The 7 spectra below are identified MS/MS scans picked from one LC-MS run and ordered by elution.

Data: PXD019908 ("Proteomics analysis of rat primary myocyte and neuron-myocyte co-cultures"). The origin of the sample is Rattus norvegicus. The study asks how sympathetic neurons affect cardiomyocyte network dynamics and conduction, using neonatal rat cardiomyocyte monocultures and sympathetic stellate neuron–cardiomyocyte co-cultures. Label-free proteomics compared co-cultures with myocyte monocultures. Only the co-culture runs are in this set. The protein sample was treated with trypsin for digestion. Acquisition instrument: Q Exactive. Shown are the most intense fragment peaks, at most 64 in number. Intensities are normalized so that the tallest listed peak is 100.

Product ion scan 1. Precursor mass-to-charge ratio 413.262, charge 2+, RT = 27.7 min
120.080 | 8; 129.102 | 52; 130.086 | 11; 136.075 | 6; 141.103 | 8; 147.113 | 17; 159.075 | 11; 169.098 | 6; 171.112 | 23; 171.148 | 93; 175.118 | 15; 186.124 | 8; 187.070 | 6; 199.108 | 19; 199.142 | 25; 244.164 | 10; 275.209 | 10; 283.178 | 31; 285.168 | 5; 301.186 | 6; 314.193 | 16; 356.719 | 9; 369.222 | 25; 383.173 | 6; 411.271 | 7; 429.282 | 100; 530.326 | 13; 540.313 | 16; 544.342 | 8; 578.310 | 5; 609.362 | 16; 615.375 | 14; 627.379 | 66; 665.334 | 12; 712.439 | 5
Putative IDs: {"VVPTPGKK": "99%"}
Matched intensity: 69% | Bonds covered: 5 of 7 | Residues whose order the peaks leave open: P5-G6
Peak labels: 129.102 y1-H2O, 130.086 y1-NH3, 147.113 y1, 171.112 int(PT-CO), 171.148 a2, 186.124 int(GK), 199.108 int(PT), 199.142 b2, 275.209 y2, 314.193 y6 2+, 411.271 y4-H2O, 429.282 y4, 530.326 y5, 609.362 y6-H2O, 627.379 y6

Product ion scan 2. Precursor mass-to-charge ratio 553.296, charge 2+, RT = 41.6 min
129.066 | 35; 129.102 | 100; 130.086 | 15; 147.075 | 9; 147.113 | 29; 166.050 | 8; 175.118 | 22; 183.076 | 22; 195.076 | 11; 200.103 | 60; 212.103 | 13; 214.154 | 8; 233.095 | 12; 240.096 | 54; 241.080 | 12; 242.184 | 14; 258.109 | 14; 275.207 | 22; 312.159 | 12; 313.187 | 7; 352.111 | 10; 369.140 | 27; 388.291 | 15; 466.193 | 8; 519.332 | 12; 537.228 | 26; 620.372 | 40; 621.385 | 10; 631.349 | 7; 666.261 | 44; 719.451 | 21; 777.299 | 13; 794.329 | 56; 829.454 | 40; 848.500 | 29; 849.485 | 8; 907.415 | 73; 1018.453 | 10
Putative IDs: {"EQEVTMLKK": "99%"}
Matched intensity: 34% | Bonds covered: 6 of 8 | Residues whose order the peaks leave open: E1-Q2, V4-T5
Peak labels: 129.102 y1-H2O, 130.086 y1-NH3, 147.113 y1, 240.096 b2-H2O, 241.080 b2-NH3, 258.109 b2, 275.207 y2, 369.140 b3-H2O, 388.291 y3, 519.332 y4, 719.451 y6
Looks chimeric with: AQLQEAC[Carbamidomethyl]MR, charge 2, m/z 553.76; its peaks: 175.118 y1, 200.103 b2, 313.187 b3, 466.193 y3, 537.228 y4, 794.329 y6, 907.415 y7

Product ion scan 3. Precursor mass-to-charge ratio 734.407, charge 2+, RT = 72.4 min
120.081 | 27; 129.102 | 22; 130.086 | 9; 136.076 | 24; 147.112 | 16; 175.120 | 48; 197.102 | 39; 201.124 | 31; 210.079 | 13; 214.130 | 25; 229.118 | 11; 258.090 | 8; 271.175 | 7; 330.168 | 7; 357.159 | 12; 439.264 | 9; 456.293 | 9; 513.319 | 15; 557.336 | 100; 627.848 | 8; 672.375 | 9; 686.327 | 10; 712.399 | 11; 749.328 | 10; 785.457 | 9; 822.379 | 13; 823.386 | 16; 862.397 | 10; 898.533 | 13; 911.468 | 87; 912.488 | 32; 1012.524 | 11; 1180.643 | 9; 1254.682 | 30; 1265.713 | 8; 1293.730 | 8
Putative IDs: {"GRPC[Carbamidomethyl]VILDTPALR": "99%"}
Matched intensity: 65% | Bonds covered: 7 of 12 | Residues whose order the peaks leave open: G1-R2, P3-V5, P10-L12
Peak labels: 175.120 y1, 197.102 b2-NH3, 201.124 int(LD-CO), 214.130 b2, 229.118 int(LD), 258.090 int(PC[Carbamidomethyl]), 271.175 y2-NH3, 330.168 int(LDT), 357.159 int(PC[Carbamidomethyl]V), 439.264 y4-NH3, 456.293 y4, 557.336 y5, 627.848 y11 2+, 672.375 y6, 785.457 y7, 898.533 y8, 911.468 b8, 1012.524 b9, 1254.682 y11

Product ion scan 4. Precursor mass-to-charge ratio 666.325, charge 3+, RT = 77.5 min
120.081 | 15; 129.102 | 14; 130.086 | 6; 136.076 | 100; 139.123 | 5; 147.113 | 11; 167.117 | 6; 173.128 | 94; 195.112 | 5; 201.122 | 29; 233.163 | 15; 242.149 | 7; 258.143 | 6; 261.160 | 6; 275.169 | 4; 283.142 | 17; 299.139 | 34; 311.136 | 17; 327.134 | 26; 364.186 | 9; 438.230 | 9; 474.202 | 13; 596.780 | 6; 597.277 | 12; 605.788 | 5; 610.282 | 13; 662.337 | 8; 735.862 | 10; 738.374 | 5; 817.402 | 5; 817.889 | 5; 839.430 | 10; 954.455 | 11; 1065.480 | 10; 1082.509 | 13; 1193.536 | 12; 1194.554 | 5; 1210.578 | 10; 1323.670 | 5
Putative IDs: {"SLYYFIQQDTKGDYQK": "99%"}
Matched intensity: 96% | Bonds covered: 13 of 15 | Residues whose order the peaks leave open: S1-L2, G12-D13
Peak labels: 120.081 imm(F), 129.102 y1-H2O, 130.086 y1-NH3, 136.076 imm(Y), 147.113 y1, 173.128 a2, 201.122 b2, 233.163 int(FI-CO), 242.149 int(IQ), 258.143 y2-NH3, 261.160 int(FI), 275.169 y2, 283.142 int(YF-CO), 299.139 int(YY-CO), 311.136 int(YF), 327.134 int(YY), 364.186 b3, 438.230 y3, 474.202 int(YYF), 596.780 y10-H2O 2+, 597.277 y10-NH3 2+, 605.788 y10 2+, 610.282 y5, 662.337 y11 2+, 735.862 y12 2+, 738.374 y6, 817.402 y13 2+, 839.430 y7, 954.455 y8, 1065.480 y9-NH3, 1082.509 y9, 1193.536 y10-NH3, 1210.578 y10, 1323.670 y11

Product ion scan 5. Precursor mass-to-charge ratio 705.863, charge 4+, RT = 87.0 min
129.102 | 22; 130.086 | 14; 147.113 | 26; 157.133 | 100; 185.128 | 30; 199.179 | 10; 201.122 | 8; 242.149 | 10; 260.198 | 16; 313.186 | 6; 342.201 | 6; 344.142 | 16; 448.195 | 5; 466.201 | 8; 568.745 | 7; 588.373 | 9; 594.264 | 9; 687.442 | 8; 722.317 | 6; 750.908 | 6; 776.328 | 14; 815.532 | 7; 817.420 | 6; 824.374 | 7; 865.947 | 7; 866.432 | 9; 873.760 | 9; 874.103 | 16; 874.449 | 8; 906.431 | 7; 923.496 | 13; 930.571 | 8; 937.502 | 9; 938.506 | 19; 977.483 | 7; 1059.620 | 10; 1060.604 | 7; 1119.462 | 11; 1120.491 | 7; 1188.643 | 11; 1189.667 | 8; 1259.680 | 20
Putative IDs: {"ALQEAHQQALDDLQAEEDKVNTLIK": "99%"}
Matched intensity: 64% | Bonds covered: 15 of 24 | Residues whose order the peaks leave open: A1-L2, E4-Q8, L13-Q14, N21-L23
Peak labels: 129.102 y1-H2O, 130.086 y1-NH3, 147.113 y1, 157.133 a2, 185.128 b2, 242.149 int(LQ), 260.198 y2, 313.186 b3, 344.142 int(LDD), 466.201 int(QEAH), 588.373 y5, 687.442 y6, 750.908 y13 2+, 815.532 y7, 865.947 y15 2+, 906.431 b8, 930.571 y8, 977.483 b9, 1059.620 y9, 1188.643 y10, 1259.680 y11

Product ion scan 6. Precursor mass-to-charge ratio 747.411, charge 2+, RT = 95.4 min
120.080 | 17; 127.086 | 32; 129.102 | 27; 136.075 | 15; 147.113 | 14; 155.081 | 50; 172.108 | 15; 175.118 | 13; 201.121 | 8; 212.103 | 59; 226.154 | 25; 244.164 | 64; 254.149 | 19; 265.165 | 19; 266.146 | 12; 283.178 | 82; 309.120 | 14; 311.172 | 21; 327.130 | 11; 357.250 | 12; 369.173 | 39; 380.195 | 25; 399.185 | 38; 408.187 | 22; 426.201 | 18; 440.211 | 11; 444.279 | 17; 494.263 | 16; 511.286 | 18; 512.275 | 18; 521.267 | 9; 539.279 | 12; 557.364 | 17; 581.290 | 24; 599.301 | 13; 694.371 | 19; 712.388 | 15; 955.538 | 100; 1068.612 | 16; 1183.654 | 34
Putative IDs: {"GPGVDLPSVDLSLPK": "99%"}
Matched intensity: 76% | Bonds covered: 10 of 14 | Residues whose order the peaks leave open: G1-P2, P7-D10
Peak labels: 127.086 a2, 129.102 y1-H2O, 147.113 y1, 155.081 b2, 201.121 int(LS), 212.103 b3, 226.154 y2-H2O, 244.164 y2, 254.149 int(PGV), 283.178 a4, 311.172 b4, 357.250 y3, 369.173 int(PGVD), 399.185 int(PSVD), 408.187 b5-H2O, 426.201 b5, 444.279 y4, 511.286 a6, 521.267 b6-H2O, 539.279 b6, 557.364 y5, 599.301 int(PSVDLS), 955.538 y9, 1068.612 y10, 1183.654 y11

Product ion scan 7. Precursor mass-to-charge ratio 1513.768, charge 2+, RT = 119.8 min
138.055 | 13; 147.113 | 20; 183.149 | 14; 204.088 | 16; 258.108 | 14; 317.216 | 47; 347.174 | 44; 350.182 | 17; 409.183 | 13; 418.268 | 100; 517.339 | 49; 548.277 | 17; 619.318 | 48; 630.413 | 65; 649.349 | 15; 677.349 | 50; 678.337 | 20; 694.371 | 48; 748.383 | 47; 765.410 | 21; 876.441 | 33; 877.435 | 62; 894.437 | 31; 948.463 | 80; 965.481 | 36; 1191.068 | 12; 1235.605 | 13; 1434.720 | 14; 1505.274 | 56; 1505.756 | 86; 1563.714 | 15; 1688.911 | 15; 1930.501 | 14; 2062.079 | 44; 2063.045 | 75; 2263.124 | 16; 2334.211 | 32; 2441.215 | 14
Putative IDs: {"QFAPIHAEAPEFIEMSVEQEILVTGIK": "90%"}
Matched intensity: 71% | Bonds covered: 11 of 26 | Residues whose order the peaks leave open: Q1-A3, P4-H6, P10-F12, I13-I21, G25-I26
Peak labels: 147.113 y1, 258.108 int(EQ), 317.216 y3, 347.174 b3, 409.183 int(HAEA), 418.268 y4, 517.339 y5, 619.318 int(PIHAEA), 630.413 y6, 677.349 b6-NH3, 694.371 b6, 748.383 b7-NH3, 765.410 b7, 876.441 b8-H2O, 877.435 b8-NH3, 894.437 b8, 948.463 b9-NH3, 965.481 b9, 1434.720 b13-NH3, 1505.274 precursor-NH3 2+, 1688.911 y15, 2062.079 y18